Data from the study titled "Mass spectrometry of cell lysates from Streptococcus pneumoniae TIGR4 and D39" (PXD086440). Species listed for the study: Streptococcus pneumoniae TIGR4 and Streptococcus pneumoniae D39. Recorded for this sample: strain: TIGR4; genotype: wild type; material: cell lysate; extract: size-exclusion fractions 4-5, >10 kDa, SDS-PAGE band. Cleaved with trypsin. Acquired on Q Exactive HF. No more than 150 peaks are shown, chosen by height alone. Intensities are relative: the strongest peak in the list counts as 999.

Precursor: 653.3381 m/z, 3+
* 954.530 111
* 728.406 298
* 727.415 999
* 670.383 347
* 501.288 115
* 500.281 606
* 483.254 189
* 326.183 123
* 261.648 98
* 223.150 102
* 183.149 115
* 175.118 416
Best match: VANSVEDFAANLGGLPLDR 90%
Modified residues: none
Error: +1.0 ppm
Fragment annotation:
727.415 → y7
500.281 → y4
175.118 → y1
670.383 → y6
483.254 → y4-NH3
501.288 → y4 isotope
954.530 → y9